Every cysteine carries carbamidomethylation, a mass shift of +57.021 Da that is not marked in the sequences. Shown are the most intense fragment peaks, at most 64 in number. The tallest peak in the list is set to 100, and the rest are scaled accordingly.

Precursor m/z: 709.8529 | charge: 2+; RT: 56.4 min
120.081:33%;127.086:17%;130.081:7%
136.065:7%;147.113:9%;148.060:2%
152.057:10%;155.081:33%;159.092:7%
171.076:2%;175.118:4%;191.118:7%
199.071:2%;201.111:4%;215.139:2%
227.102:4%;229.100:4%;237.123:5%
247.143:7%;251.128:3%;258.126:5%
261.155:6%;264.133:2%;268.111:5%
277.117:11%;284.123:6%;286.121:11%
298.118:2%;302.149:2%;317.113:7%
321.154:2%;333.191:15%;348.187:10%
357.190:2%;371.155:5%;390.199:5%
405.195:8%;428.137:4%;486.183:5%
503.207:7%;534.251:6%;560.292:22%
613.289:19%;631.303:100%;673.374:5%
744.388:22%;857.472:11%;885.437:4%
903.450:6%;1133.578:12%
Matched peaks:
120.081 imm F
127.086 a2+
147.113 y1+
155.081 b2+
229.100 internal PM
258.126 a3+
261.155 y2+
268.111 b3-H2O+
277.117 internal FE
284.123 internal PGE
286.121 b3+
348.187 y3+
371.155 internal PGES
390.199 internal FEL
534.251 y5+
613.289 y6-H2O+
631.303 y6+
744.388 y7+
857.472 y8+
1133.578 y10+
First choice: GPMFELLPGESNK - confident
Mass error: +0.1 ppm
Bond coverage: 9 of 12
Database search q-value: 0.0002
From protein: Serglycin (SRGN, P10124)
Measured neutral mass: 1417.691 Da

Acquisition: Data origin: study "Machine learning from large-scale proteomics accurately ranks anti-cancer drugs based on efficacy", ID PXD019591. The analysed material came from Homo sapiens. Recorded for this sample: material: cancer cell line. For digestion, trypsin was used. Data acquired on Q Exactive Plus.